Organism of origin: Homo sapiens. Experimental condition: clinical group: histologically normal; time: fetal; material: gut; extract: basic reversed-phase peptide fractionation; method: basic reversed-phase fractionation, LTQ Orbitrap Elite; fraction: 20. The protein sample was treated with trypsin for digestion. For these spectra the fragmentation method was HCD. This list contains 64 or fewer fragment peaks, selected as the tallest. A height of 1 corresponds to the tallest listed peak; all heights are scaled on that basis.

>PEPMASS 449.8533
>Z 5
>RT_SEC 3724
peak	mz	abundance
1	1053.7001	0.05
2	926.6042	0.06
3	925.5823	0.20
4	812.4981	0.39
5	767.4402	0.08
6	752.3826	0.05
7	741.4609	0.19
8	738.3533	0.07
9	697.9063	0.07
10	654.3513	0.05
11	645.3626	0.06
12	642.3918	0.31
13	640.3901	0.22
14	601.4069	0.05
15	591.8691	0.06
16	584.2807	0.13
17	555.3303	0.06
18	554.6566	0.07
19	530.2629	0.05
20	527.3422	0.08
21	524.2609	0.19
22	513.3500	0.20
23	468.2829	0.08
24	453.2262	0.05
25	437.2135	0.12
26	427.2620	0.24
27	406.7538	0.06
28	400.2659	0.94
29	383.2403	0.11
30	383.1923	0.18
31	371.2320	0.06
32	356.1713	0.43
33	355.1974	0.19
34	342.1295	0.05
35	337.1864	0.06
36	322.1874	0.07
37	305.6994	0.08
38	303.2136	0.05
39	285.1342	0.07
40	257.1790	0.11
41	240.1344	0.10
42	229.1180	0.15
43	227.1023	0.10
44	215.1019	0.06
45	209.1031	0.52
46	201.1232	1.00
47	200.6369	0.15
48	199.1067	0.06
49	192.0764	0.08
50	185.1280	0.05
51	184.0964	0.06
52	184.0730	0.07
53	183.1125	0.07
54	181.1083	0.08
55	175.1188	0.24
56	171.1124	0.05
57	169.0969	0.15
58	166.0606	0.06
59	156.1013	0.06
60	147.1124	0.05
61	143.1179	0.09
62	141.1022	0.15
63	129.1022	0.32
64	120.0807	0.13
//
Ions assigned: 201.12 = a2, 400.27 = y3, 209.10 = int(AH), 356.17 = int(AHF), 812.50 = y7, 642.39 = y5, 175.12 = y1, 427.26 = y11+++, 640.39 = y11++, 925.58 = y8, 513.35 = y4, 741.46 = y6, 355.20 = int(PEK), 383.19 = int(PAVD), 169.10 = int(PA), 200.64 = y3++, 229.12 = b2, 141.10 = int(PA-CO), 584.28 = b5, 120.08 = imm F, 437.21 = b4, 257.18 = y4++, 383.24 = y3-NH3, 227.10 = int(PE), 143.12 = int(AV-CO), 527.34 = y9++, 181.11 = int(AH-CO), 468.28 = int(PEKI), 554.66 = y15+++, 697.91 = y12++, 322.19 = int(LAH), 285.13 = int(HF), 591.87 = y10++, 371.23 = y6++, 199.11 = int(PE-CO), 215.10 = int(VD), 406.75 = y7++, 337.19 = int(PEK-H2O), 185.13 = int(LA), 342.13 = int(DPE), 171.11 = int(AV), 303.21 = y2, 453.23 = int(AHFP)
Match: DLAHFPAVDPEKIAVEIPKR (secure)
PTMs: none; Elemental formula: C103H165N27O29; Error: +1.5 ppm; Backbone bonds with an ion: 15 of 19; Protein's organism: Homo sapiens; Neutral mass: 2244.230 Da